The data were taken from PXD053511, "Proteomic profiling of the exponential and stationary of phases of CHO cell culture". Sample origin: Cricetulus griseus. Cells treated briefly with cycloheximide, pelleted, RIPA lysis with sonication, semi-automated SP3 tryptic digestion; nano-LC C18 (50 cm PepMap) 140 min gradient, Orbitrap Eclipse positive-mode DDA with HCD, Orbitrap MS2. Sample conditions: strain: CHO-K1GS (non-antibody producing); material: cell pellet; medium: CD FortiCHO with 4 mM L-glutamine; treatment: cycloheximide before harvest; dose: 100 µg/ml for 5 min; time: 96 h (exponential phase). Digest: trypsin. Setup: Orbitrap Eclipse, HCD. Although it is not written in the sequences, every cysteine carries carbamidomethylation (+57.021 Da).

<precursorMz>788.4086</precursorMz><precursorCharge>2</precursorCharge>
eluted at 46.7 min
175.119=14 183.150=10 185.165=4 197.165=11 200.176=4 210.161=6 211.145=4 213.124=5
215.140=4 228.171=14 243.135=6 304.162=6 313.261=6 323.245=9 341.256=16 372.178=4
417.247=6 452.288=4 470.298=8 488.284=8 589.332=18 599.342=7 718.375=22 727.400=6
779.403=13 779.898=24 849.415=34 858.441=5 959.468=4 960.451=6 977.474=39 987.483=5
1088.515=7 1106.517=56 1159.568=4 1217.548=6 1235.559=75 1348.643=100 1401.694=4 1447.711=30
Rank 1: KVIEEQMETALER
How sure: 99%
Close rivals: n/a
Modified residues: none
Chemical formula: C66H114N18O24S
Monoisotopic mass: 1574.7974 Da
Mass error: +3.3 ppm
Explained intensity: 94%
Cleavages seen: 12 of 12
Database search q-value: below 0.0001
From protein: Leucine-rich PPR motif-containing protein, mitochondrial (Lrpprc, G3GV47)
Residues: 1222-1234
Species: Cricetulus griseus
Fragment ions:
y1: 175.12
y2: 304.16
y3: 417.25
y4: 488.28
y5: 589.33
y6: 718.38
y7: 849.42
y8: 977.47
y9: 1106.52
y10: 1235.56
y11: 1348.64
y12: 1447.71
b2: 228.17
b3: 341.26
b4: 470.30
b5: 599.34
b6: 727.40
b7: 858.44
b8: 987.48
b10: 1159.57
b12: 1401.69
y8-H2O: 959.47
y8-NH3: 960.45
y10-H2O: 1217.55
b2-H2O: 210.16
b2-NH3: 211.15
b3-H2O: 323.25
b4-H2O: 452.29
a2: 200.18
a3: 313.26
p-H2O 2+: 779.40
p-NH3 2+: 779.90
int IE-CO: 215.14
int IE: 243.14
int IEE: 372.18